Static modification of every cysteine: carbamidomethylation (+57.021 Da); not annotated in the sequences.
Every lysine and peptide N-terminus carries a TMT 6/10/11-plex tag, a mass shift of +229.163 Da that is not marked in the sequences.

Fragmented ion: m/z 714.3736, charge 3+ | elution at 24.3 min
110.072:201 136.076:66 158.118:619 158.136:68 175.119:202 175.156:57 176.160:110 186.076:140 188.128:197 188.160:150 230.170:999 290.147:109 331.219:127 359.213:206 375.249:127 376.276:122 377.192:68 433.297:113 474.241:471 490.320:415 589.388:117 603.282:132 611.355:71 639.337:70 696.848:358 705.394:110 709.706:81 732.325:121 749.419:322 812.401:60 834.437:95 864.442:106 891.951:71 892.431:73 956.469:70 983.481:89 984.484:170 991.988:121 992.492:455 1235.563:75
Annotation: tag ion = 230.170; a1 = 331.219; b1 = 359.213; y1 = 376.276; y2 = 433.297; b2 = 474.241; y3 = 490.320; y4 = 589.388; b3 = 603.282; y7^2+ = 611.355; b7^2+ = 639.337; b8^2+ = 696.848; y9^2+ = 705.394; b4 = 732.325; y5 = 749.419; y11^2+ = 834.437; y6 = 864.442; y12^2+ = 891.951
Possible identities:
  EDEESTKDCVGGK (0.99)
Modifications: only the fixed ones; Formula: C80[13C]12H152N19[15N]3O33S; Calculated monoisotopic mass: 2140.0926 Da; Mass error: +2.9 ppm; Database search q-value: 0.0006; Source protein: E3 ubiquitin-protein ligase TRIP12 (Trip12, G5E870); Position in protein: 1436-1448; Precursor neutral mass: 2140.099 Da

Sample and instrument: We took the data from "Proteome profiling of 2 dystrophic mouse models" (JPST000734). The sample originates from Mus musculus. The sample: strain: C57BL/6 background; material: tibialis anterior muscle; health: mixed: healthy and Duchenne muscular dystrophy models; multiplexed genotypes: wild type, mdx, mdx52 (3 mice each); fraction: IEF fraction 27. Proteins were subjected to digestion with trypsin. Data were collected with HCD fragmentation on Q Exactive.